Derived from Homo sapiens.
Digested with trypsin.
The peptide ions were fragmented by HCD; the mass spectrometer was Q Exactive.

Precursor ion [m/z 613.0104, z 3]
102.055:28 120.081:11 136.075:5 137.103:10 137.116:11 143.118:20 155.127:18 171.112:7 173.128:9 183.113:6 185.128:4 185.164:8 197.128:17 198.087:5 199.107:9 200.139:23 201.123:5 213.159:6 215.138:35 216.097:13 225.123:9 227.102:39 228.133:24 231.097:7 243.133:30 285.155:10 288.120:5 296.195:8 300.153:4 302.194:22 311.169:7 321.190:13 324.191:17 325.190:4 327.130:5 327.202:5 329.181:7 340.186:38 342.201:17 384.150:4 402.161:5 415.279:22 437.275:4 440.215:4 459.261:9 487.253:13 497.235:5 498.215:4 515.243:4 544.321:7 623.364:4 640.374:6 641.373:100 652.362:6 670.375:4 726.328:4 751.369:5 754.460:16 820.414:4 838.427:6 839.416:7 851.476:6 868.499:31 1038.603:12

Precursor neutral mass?
Using (m/z − 1.00728) × 3, the mass is 1836.009 Da.

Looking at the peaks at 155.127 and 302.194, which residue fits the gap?
The distance between the peaks is 147.067, which fits the residue mass of phenylalanine (F), 147.068.

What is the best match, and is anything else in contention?
ELVLNTEGINLPELFK[Label:13C(6)15N(2)], confident, 99%

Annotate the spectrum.
| m/z | ion |
|---|---|
| 102.055 | a1 |
| 120.081 | imm(F) |
| 137.116 | y1-H2O |
| 143.118 | internal GI-CO |
| 155.127 | y1 |
| 171.112 | internal GI |
| 185.164 | internal LV-CO |
| 198.087 | internal NT-H2O |
| 199.107 | internal PE-CO |
| 200.139 | internal LN-CO |
| 213.159 | internal LV |
| 215.138 | a2 |
| 216.097 | internal NT |
| 225.123 | b2-H2O |
| 227.102 | internal PE |
| 228.133 | internal LN |
| 231.097 | internal TE |
| 243.133 | b2 |
| 285.155 | internal GIN |
| 288.120 | internal TEG |
| 300.153 | internal EGI |
| 302.194 | y2 |
| 311.169 | internal LNT-H2O |
| 321.190 | y5(2+) |
| 324.191 | b3-H2O |
| 327.202 | internal VLN |
| 329.181 | internal LNT |
| 340.186 | internal LPE |
| 342.201 | b3 |
| 402.161 | internal NTEG |
| 415.279 | y3 |
| 437.275 | b4-H2O |
| 487.253 | internal PELF |
| 544.321 | y4 |
| 623.364 | y5-H2O |
| 641.373 | y5 |
| 652.362 | b6-H2O |
| 670.375 | b6 |
| 754.460 | y6 |
| 838.427 | b8-H2O |
| 839.416 | b8-NH3 |
| 851.476 | y7-NH3 |
| 868.499 | y7 |
| 1038.603 | y9 |